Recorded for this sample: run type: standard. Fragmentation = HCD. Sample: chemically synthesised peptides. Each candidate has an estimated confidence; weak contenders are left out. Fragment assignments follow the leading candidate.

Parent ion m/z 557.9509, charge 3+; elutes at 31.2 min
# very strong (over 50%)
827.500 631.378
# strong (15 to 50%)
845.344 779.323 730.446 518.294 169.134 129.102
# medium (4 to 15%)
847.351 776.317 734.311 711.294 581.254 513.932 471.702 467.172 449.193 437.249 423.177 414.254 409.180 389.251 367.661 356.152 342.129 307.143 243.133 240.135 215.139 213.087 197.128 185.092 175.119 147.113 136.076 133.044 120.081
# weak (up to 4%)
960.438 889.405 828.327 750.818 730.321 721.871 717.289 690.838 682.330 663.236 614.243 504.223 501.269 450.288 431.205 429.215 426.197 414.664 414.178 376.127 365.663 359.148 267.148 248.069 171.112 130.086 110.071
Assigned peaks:
133.044,C(cam) immonium
169.134,internal PV-CO
175.119,y1
185.092,a2
197.128,internal PV
213.087,b2
215.139,internal TL
243.133,internal LE
248.069,internal SC[Carbamidomethyl]
342.129,b3
359.148,b6++
376.127,internal SC[Carbamidomethyl]Q
389.251,y3
414.254,y7++
414.664,b7-NH3++
423.177,b7++
471.702,b8++
501.269,y4-NH3
504.223,internal KSC[Carbamidomethyl]Q
518.294,y4
631.378,y5
717.289,b6
721.871,y12-NH3++
730.321,internal PEKSC[Carbamidomethyl]Q
730.446,y6
827.500,y7
828.327,b7-NH3
845.344,b7
Peptide candidates: {"DPEKSC[Carbamidomethyl]QPVLETLR": 0.99}
Modified residues: carbamidomethylation on C6
Formula: C70H118N20O25S
Error: +0.7 ppm
Matched intensity: 65%
Backbone bonds with an ion: 9 of 13